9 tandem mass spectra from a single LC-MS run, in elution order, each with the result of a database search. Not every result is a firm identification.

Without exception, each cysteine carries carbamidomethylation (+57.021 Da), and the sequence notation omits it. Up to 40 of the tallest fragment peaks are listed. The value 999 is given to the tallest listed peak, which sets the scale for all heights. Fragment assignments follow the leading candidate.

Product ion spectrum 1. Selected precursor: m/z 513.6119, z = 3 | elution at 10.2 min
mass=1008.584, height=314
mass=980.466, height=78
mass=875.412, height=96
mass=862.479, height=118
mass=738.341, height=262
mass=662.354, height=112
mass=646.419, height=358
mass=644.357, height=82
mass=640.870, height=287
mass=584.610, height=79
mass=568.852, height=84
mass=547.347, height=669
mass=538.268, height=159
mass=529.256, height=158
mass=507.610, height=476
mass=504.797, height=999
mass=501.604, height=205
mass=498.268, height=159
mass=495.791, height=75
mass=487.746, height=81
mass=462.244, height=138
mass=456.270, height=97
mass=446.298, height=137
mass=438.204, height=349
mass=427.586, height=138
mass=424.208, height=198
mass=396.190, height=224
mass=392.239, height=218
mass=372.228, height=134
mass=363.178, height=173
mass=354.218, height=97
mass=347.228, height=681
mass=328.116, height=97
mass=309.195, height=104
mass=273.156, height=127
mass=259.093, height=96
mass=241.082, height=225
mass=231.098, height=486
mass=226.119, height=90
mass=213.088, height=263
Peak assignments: y2 +K(+72.02)K (347.228), y3 +V (446.298), y4 +T (547.347), y5 +V (646.419), y6²⁺ +H (392.239), y8²⁺ +GA (456.270), y9 +P (1008.584), y9²⁺ (504.797), y12²⁺ +SGK (640.870), y12³⁺ (427.586), b2 +EE (259.093), y9-H2O²⁺ (495.791), b2-H2O (241.082), b3-H2O (328.116), b8-H2O (738.341), b9-H2O (875.412), b9-H2O²⁺ (438.204), b11-H2O²⁺ (538.268), a2 (231.098), precursor-H2O³⁺ (507.610), internal-PGA (226.119), internal-SGK (273.156), internal-PGAH (363.178), internal-PGAHV (462.244)
What it could be:
1) EESGKPGAHVTVK(+72.02)K (0.70)
2) EESGKPGAHVTVKK(+72.02) (0.05)
The site of the modification is ambiguous.

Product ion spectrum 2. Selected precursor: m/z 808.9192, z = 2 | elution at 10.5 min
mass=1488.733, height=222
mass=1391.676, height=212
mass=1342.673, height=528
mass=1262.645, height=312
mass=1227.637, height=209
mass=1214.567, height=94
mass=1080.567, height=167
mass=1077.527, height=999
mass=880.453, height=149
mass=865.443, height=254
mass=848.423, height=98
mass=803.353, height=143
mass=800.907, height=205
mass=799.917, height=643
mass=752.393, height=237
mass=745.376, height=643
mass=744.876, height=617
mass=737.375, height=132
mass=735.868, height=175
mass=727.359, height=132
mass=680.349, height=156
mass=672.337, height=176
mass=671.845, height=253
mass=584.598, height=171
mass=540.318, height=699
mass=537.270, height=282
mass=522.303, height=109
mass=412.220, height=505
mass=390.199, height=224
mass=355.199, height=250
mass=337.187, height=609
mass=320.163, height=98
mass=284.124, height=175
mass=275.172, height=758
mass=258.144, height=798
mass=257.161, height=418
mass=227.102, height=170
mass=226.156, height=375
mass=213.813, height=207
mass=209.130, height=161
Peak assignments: y2 +QK (275.172), y3 +D (390.199), y4 +F (537.270), y5 +K(+72.02) (737.375), y6 +Q (865.443), y8 +PD (1077.527), y10 +GK (1262.645), y11 +E (1391.676), y12 +P (1488.733), y12²⁺ (744.876), b2 +KP (226.156), b3 +E (355.199), b4 +G (412.220), b5 +K (540.318), b7 +PD (752.393), b8 +Q (880.453), b9 +K(+72.02) (1080.567), b10 +F (1227.637), b11 +D (1342.673), b11²⁺ (671.845), b12²⁺ +Q (735.868), y2-H2O (257.161), y2-NH3 (258.144), y6-NH3 (848.423), b2-NH3 (209.130), b3-H2O (337.187), b5-H2O (522.303), b12-NH3²⁺ (727.359), precursor-H2O²⁺ (799.917), internal-PE (227.102), internal-PEG (284.124), y12²⁺ M+1 (745.376)
What it could be:
1) KPEGKPDQK(+72.02)FDQK (0.75)

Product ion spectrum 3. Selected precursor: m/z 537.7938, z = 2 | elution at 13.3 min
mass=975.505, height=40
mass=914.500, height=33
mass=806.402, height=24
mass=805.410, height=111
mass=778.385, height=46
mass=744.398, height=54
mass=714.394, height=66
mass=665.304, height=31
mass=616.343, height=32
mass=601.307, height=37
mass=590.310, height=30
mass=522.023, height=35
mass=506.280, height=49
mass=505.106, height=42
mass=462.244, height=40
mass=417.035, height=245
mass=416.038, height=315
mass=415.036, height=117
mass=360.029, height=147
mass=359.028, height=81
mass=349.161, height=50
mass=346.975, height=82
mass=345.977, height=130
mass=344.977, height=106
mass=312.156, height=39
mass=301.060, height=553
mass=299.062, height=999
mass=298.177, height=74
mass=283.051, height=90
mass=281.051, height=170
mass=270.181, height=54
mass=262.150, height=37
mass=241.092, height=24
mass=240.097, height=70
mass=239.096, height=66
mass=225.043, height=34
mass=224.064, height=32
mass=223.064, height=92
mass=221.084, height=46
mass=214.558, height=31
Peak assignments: y4 (590.310), y6 +SQ (805.410), y8 +GI (975.505), b3 +VGI (270.181)
What it could be:
1) VGISQENK(+72.02)K (0.35)
2) VGISQENKK(+72.02) (0.05)
The site of the modification is ambiguous.

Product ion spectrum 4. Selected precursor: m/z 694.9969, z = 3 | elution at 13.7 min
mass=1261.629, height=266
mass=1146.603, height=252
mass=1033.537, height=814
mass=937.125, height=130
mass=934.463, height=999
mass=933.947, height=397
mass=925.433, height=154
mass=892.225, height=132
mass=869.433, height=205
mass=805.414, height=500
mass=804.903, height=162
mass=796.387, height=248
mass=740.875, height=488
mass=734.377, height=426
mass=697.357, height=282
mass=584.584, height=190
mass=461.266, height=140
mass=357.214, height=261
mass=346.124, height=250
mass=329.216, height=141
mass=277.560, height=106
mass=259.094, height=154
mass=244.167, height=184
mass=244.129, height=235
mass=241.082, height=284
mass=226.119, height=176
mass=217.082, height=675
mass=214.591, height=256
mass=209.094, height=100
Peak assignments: y4 (461.266), y8 (1033.537), y12²⁺ (697.357), y13²⁺ +S (740.875), y14²⁺ +Q (804.903), y15²⁺ +E (869.433), y16²⁺ +E (933.947), b2 +SE (217.082), b3 +E (346.124), y14-NH3²⁺ (796.387), y16-NH3²⁺ (925.433), internal-KK(+72.02) (329.216)
What it could be:
1) SEEEQSSSSVKK(+72.02)DETNVK (0.20)
2) SEEEQSSSSVK(+72.02)KDETNVK (0.15)
The site of the modification is ambiguous.

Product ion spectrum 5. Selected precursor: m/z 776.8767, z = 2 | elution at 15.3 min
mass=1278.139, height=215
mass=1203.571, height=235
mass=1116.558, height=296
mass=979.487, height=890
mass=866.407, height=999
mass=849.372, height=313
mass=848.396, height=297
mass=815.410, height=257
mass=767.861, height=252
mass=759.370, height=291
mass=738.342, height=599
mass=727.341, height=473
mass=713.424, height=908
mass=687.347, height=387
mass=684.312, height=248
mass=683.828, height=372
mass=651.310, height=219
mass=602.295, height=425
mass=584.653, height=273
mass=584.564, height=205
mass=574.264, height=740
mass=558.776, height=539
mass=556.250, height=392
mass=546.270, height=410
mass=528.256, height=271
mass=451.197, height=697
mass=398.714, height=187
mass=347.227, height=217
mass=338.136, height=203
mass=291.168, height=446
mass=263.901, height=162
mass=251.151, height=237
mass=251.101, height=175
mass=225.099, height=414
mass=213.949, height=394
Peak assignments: y3 +GSK (291.168), y4 +C (451.197), y5 +K(+72.02) (651.310), y6 +S (738.342), y7 +Q (866.407), y8 +I (979.487), y9 +H (1116.558), y9²⁺ (558.776), y10 +S (1203.571), y10²⁺ (602.295), y11²⁺ +Y (683.828), y12²⁺ +S (727.341), b5 (574.264), b6 +I (687.347), b7 +Q (815.410), y7-H2O (848.396), y7-NH3 (849.372), b5-H2O (556.250), a5 (546.270), precursor-H2O²⁺ (767.861), internal-SH (225.099), internal-SY (251.101), internal-HI (251.151), internal-SYS (338.136)
What it could be:
1) VSYSHIQSK(+72.02)CGSK (0.75)

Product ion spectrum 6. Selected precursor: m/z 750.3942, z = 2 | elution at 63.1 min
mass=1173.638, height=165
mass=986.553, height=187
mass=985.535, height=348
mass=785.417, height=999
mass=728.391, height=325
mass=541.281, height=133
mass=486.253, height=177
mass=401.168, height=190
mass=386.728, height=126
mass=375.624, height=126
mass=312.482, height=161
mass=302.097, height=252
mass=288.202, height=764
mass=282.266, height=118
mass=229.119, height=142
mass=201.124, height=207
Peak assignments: y2 +IR (288.202), y6 (728.391), y7 +G (785.417), y8 +K(+72.02) (985.535), b2 +VE (229.119), b4 +GD (401.168), a2 (201.124), internal-EGD (302.097), internal-GDLK(+72.02) (486.253)
What it could be:
1) VEGDLK(+72.02)GPEVDIR via the M+1 peak (0.90)
Species: Homo sapiens

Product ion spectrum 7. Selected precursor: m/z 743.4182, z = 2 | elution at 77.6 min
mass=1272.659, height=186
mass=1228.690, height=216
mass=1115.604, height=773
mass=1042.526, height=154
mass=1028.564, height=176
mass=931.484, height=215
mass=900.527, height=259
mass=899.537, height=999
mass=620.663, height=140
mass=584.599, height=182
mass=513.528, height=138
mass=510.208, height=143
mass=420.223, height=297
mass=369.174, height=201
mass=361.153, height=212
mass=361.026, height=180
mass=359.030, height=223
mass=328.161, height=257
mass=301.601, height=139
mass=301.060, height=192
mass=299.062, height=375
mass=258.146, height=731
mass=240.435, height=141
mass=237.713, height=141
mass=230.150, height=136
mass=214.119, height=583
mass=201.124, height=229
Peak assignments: y7 (899.537), y8 +E (1028.564), y9 +S (1115.604), y10 +I (1228.690), b3 +SGI (258.146), a3 (230.150)
What it could be:
1) SGIISEPLNK(+72.02)SLR (0.35)

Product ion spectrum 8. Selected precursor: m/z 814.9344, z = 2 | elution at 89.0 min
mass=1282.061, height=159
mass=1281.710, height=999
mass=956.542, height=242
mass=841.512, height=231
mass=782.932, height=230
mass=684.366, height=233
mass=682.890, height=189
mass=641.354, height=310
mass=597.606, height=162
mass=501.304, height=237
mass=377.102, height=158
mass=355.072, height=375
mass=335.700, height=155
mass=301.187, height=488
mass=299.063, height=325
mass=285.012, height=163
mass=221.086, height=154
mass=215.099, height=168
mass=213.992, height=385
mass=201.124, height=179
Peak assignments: y3 +GPK (301.187), y4 +K(+72.02) (501.304), y7 +LNL (841.512), y8 +D (956.542), y11 +PEV (1281.710), y11²⁺ (641.354), b2 +IS (201.124), precursor-CH4SO²⁺ (782.932)
What it could be:
1) ISM(+15.99)PEVDLNLK(+72.02)GPK (0.40)

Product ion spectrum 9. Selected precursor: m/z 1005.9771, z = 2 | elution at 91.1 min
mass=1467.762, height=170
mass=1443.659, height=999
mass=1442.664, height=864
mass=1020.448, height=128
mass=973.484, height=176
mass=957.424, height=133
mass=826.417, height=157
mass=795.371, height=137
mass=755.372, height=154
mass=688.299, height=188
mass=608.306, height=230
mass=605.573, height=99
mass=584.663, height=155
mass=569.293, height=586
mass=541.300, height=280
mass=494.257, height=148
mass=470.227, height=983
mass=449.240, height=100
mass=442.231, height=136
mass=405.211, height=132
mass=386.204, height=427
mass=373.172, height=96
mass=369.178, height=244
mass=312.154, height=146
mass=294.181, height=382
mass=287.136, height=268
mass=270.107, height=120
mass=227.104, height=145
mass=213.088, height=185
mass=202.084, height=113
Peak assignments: y2 +FK (294.181), y4 +AE (494.257), y5 +N (608.306), y6 +F (755.372), y7 +A (826.417), y8 +F (973.484), y12 (1442.664), b3 +VPD (312.154), b4 +G (369.178), b5 +K(+72.02) (569.293), y3-H2O (405.211), a5 (541.300), internal-PD (213.088), internal-PE (227.104), internal-PDG (270.107), internal-DGK(+72.02) (373.172), internal-PDGK(+72.02) (470.227), internal-PENEFA (688.299), y12 M+1 (1443.659)
What it could be:
1) VPDGK(+72.02)PENEFAFNAEFK (0.90)
Precursor mass error: +1.3 ppm; Species: Homo sapiens

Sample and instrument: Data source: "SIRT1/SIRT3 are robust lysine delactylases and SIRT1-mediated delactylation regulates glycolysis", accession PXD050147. The biological material was derived from Homo sapiens. Sample conditions: strain: HepG2; material: cells; health: hepatoblastoma; genotype: SIRT1 knockout; extract: lysine lactylation peptide enrichment (pan anti-Kla). Protease used: trypsin. The fragmentation method was HCD, and the measurements were made on Q Exactive HF.